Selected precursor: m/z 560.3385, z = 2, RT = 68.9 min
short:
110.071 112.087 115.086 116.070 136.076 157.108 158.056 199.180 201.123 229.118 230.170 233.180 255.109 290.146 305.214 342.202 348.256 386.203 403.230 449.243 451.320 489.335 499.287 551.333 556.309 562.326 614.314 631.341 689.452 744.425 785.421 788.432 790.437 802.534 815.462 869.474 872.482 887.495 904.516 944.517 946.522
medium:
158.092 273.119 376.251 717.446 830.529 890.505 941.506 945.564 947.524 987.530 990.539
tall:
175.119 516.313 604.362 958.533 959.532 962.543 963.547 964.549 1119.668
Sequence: [TMTpro]-ALDLLDR
Chance of being right: 0.90
Other candidates: [TMTpro]-AIDILDR, probability 0.10
I/L variants: identical fragment masses.
Matched intensity: 51%
Cleavages seen: 6 of 6
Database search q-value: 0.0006
Observed mass: 1118.662 Da
Marked peaks (best match): precursor+ (1119.668); y1+ (175.119); y4+ (516.313); b3+ (604.362); b4+ (717.446); b6+ (945.564); y2-NH3+ (273.119); b1+ (376.251); b5+ (830.529); y1-NH3+ (158.092); y6+ (744.425); y5+ (631.341); b2+ (489.335); R-NH3 immonium (112.087); y2+ (290.146); internal LDL (342.202); y3-NH3+ (386.203); y3+ (403.230); whole tag (305.214); y5-NH3+ (614.314); a1+ (348.256); precursor-H2O++ (551.333); y4-NH3+ (499.287); a4+ (689.452); y1-H2O+ (157.108); a5+ (802.534)

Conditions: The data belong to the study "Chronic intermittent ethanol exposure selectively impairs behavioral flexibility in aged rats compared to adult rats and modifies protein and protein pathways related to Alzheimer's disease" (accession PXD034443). The analysed material came from Rattus norvegicus. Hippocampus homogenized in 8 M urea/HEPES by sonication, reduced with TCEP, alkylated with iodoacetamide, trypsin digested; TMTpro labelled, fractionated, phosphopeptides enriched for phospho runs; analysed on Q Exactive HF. Sample conditions: material: hippocampus; time: young adult (8 weeks old at start); tmt mix: ethanol gavage and water gavage rats; fraction: 24. Enzyme used for proteolysis: trypsin. Run on Q Exactive HF.